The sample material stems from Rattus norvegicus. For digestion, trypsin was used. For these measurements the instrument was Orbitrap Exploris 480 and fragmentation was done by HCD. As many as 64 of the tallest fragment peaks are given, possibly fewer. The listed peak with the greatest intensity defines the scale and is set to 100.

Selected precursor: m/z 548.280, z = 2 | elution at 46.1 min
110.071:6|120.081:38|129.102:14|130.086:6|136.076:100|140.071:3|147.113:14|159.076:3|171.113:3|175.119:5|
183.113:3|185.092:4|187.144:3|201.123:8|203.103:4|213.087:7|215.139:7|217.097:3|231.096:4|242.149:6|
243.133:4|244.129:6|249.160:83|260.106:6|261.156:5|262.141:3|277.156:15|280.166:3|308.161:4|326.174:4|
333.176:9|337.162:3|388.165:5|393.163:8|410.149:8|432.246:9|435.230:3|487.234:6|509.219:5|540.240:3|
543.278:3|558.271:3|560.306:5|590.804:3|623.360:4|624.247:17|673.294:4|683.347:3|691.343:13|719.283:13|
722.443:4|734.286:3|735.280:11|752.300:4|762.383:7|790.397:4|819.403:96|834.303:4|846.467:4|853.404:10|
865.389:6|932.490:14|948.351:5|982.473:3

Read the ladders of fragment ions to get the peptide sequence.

The precursor has m/z 548.280 and charge 2+, which gives a neutral mass of 1094.545 Da.

Reading the y ions from the C-terminus, with water plus a proton (19.018) as the start:
y1 147.113: +128.095 = K
y2 262.141: +115.028 = D
y3 333.176: +71.035 = A
y4 432.246: +99.070 = V
y5 560.306: +128.060 = Q
y6 691.343: +131.037 = M
y7 762.383: +71.040 = A
y8 819.403: +57.020 = G
y9 932.490: +113.087 = L/I
Mass difference, last y ion to MH+: 163.06 = Y

Matched to YLGAMQVADK, 1094.543 Da calc. The ladders do not distinguish L from I.

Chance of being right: 99%
Labelled peaks:
ion	m/z
y1-H2O+	129.102
y1-NH3+	130.086
Y immonium	136.076
y1+	147.113
int LG	171.113
int LGA	242.149
y2-H2O+	244.129
a2+	249.160
int MQ	260.106
y2+	262.141
b2+	277.156
y3+	333.176
int GAMQ	388.165
y4+	432.246
y5-NH3+	543.278
y5+	560.306
y6+	691.343
y7+	762.383
y8+	819.403
y9+	932.490